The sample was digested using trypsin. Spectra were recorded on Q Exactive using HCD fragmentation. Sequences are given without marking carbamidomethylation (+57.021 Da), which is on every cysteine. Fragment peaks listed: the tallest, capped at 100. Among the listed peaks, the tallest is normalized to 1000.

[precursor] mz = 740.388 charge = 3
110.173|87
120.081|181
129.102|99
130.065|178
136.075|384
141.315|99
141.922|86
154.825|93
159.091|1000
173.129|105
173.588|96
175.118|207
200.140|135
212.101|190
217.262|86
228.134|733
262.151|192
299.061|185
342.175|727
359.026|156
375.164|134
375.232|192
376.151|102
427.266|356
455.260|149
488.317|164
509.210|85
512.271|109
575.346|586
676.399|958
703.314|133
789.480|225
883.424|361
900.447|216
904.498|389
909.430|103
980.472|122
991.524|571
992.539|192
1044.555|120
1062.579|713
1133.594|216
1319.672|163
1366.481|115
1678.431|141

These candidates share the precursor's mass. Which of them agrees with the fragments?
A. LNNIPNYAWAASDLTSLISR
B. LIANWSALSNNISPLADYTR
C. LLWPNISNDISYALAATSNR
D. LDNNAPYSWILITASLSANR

Candidate A.

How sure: 99%
Matched peaks: 136.075 is immonium Y, 159.091 is immonium W, 175.118 is y1, 200.140 is a2, 212.101 is PN internal, 228.134 is b2, 262.151 is y2, 342.175 is b3, 375.164 is PNY internal, 375.232 is y3, 427.266 is a4, 455.260 is b4, 488.317 is y4, 575.346 is y5, 676.399 is y6, 703.314 is PNYAWA internal, 789.480 is y7, 883.424 is b8-NH3, 900.447 is b8, 904.498 is y8, 991.524 is y9, 1044.555 is y10-H2O, 1062.579 is y10, 1133.594 is y11, 1319.672 is y12